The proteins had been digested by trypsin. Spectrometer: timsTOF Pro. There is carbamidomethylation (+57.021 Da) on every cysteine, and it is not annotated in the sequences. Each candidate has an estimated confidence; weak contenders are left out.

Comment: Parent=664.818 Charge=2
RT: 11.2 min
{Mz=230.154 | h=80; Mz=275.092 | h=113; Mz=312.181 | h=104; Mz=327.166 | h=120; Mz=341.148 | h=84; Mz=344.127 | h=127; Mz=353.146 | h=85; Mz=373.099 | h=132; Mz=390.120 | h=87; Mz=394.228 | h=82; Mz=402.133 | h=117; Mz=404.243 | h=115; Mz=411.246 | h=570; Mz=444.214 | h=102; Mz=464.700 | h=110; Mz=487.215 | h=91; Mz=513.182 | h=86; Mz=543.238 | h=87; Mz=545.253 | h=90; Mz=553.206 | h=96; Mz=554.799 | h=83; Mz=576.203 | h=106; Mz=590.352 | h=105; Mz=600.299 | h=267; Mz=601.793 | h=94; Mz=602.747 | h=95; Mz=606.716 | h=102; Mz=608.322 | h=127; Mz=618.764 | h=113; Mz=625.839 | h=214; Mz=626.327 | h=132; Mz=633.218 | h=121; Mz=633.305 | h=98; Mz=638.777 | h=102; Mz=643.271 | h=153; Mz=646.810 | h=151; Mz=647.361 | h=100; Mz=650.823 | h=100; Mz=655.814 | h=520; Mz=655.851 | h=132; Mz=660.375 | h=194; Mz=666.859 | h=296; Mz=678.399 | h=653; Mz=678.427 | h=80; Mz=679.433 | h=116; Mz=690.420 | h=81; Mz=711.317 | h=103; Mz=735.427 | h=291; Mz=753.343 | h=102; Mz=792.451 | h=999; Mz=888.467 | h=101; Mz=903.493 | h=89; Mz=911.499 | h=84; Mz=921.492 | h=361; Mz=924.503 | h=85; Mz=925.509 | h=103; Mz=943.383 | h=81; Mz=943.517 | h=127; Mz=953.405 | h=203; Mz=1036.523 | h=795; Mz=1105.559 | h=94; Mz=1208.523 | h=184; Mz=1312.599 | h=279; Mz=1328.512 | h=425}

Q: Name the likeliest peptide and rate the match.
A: EYDEGGPGIVHR
Estimated confidence: 99%
Could also be: none found

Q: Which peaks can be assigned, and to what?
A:
| m/z | ion |
|---|---|
| 312.181 | y2 |
| 341.148 | int EGGP |
| 411.246 | y3 |
| 576.203 | b5-H2O |
| 600.299 | y11 2+ |
| 633.218 | b6-H2O |
| 655.814 | parent-H2O 2+ |
| 678.399 | y6 |
| 735.427 | y7 |
| 792.451 | y8 |
| 903.493 | y9-H2O |
| 921.492 | y9 |
| 1036.523 | y10 |

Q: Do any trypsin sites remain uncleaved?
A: None.

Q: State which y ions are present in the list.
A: y2, y3, y6, y7, y8, y9, y10 and y11.

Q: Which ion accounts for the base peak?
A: Assignment for m/z 792.451: y8, i.e. the last 8 residues (GGPGIVHR), charge 1+.